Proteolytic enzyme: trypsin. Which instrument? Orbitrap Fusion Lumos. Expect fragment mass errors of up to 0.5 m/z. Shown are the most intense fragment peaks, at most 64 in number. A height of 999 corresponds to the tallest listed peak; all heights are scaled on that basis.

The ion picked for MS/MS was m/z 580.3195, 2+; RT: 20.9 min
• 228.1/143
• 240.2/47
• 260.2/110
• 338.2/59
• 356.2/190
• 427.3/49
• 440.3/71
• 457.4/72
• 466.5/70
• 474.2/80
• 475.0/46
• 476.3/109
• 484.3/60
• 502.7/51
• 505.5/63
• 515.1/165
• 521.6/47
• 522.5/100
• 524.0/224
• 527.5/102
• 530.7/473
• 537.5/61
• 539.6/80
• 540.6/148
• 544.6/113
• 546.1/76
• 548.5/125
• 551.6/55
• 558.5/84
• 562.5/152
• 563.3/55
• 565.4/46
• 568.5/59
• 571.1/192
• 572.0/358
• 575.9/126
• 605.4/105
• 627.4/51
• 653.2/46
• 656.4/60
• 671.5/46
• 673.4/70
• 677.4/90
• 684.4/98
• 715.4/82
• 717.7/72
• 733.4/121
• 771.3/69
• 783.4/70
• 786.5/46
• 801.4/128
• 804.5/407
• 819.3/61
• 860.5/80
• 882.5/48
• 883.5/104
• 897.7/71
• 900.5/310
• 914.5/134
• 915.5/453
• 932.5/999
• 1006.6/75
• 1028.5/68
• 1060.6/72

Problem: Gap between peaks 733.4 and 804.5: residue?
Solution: Peak-to-peak difference 71.1; matches alanine (A), residue mass 71.0.

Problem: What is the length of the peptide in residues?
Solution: Residues: 10.

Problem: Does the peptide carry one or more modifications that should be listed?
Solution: No, none.

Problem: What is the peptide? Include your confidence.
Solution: VKQAQESEKL
Certainty: confident
Alternatives: n/a

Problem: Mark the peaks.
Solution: 260.2: y2+; 476.3: y4+; 605.4: y5+; 733.4: y6+; 804.5: y7+; 932.5: y8+; 1060.6: y9+; 530.7: y9++; 228.1: b2+; 356.2: b3+; 427.3: b4+; 684.4: b6+; 771.3: b7+; 900.5: b8+; 1028.5: b9+; 515.1: b9++; 715.4: y6-H2O+; 914.5: y8-H2O+; 915.5: y8-NH3+; 338.2: b3-H2O+; 882.5: b8-H2O+; 883.5: b8-NH3+; 656.4: a6+